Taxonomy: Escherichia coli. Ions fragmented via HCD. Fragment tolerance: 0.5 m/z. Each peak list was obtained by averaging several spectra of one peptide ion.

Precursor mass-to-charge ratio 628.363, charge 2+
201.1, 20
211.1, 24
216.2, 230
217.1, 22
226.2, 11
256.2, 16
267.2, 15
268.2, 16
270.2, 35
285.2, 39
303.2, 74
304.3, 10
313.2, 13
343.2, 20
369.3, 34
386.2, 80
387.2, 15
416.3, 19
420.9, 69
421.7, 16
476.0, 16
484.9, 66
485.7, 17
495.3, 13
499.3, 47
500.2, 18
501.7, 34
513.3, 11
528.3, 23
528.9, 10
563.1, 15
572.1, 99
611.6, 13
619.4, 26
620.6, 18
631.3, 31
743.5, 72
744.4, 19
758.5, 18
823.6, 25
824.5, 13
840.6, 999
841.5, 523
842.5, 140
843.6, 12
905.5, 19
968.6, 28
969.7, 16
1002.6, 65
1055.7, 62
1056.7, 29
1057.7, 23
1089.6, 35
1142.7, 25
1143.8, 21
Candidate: ISSKPLMLPNR, probability 99%
PTMs: none; Chemical formula: C55H98N16O15S; Theoretical neutral mass: 1254.7118 Da; Bond coverage: 7 of 10; Source protein: NAD(P) transhydrogenase subunit beta (pntB, P0AB67); Position in protein: 150-160; Protein's organism: Escherichia coli; Residues whose order the peaks leave open: L6-M7, P9-R11
Peaks accounted for:
840.6	y7
841.5	y7+i
572.1	y10^2
386.2	y3
743.5	y6
420.9	y7^2
1055.7	y9
499.3	y4
270.2	b3-H2O
369.3	y3-NH3
1056.7	y9+i
968.6	y8
619.4	p-H2O^2
1142.7	y10
823.6	y7-NH3
528.3	y9^2
1143.8	y10+i
744.4	y6+i
500.2	y4+i
969.7	y8+i
387.2	y3+i
824.5	y7-NH3+i
513.3	b5